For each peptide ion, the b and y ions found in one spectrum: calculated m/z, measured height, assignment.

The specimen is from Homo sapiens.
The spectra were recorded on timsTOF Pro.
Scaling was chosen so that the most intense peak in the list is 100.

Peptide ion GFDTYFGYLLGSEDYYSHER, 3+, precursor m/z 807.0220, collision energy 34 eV
320.124, 58 = b3
421.172, 48 = b4
441.220, 40 = y3
528.253, 15 = y4
584.235, 38 = b5
593.244, 100 = y9 2+
621.755, 96 = y10 2+
678.297, 36 = y11 2+
691.316, 25 = y5
731.304, 33 = b6
734.839, 70 = y12 2+
816.370, 52 = y13 2+
844.881, 30 = y14 2+
854.379, 29 = y6
918.415, 80 = y15 2+
969.406, 44 = y7
999.947, 69 = y16 2+
1050.471, 71 = y17 2+
1064.472, 92 = b9
1098.449, 36 = y8
1107.984, 54 = y18 2+
1177.556, 25 = b10
1181.519, 38 = y19 2+
1185.481, 22 = y9
1242.502, 64 = y10
1355.586, 33 = y11

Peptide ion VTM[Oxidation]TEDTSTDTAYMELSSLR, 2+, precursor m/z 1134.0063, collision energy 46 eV
375.235, 48 = y3
462.267, 68 = y4
575.351, 65 = y5
693.276, 28 = b6
704.394, 100 = y6
794.324, 62 = b7
835.434, 58 = y7
998.498, 57 = y8
1069.535, 46 = y9
1198.478, 66 = b11
1285.609, 57 = y11
1473.689, 32 = y13
1574.737, 38 = y14

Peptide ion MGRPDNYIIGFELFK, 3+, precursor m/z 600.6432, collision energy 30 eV
417.682, 75 = b7 2+
557.250, 59 = b5
671.293, 100 = b6
683.376, 54 = y5
697.332, 34 = b12 2+
740.398, 78 = y6
834.356, 30 = b7
853.482, 76 = y7
947.440, 44 = b8
966.566, 57 = y8

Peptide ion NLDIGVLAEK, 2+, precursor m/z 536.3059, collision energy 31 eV
228.134, 35 = b2
343.161, 100 = b3
456.245, 23 = b4
460.277, 50 = y4
559.345, 38 = y5
616.366, 33 = y6
729.451, 31 = y7
796.456, 28 = b8
844.477, 45 = y8
957.562, 31 = y9

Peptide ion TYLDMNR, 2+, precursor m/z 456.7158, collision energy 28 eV
289.162, 100 = y2
420.202, 78 = y3
535.229, 100 = y4
648.313, 85 = y5
811.377, 67 = y6

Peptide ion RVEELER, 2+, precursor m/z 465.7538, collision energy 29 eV
385.219, 91 = b3
417.246, 61 = y3
514.262, 77 = b4
546.288, 84 = y4
627.346, 78 = b5
675.331, 100 = y5
756.389, 42 = b6
774.399, 89 = y6

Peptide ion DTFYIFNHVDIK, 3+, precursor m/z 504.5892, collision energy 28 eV
375.224, 80 = y3
436.735, 61 = y7 2+
474.292, 100 = y4
493.277, 64 = y8 2+
574.809, 46 = y9 2+
611.351, 52 = y5
648.343, 60 = y10 2+
725.394, 59 = y6
872.462, 49 = y7
985.547, 35 = y8
1038.468, 22 = b8

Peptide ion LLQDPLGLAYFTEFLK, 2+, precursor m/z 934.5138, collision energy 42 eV
407.265, 76 = y3
470.261, 77 = b4
567.314, 100 = b5
637.356, 42 = y5
680.398, 8 = b6
737.419, 73 = b7
784.424, 77 = y6
850.503, 35 = b8
1018.524, 60 = y8
1084.604, 67 = b10
1131.609, 35 = y9
1188.630, 20 = y10
1301.714, 52 = y11
1398.767, 7 = y12
1513.794, 68 = y13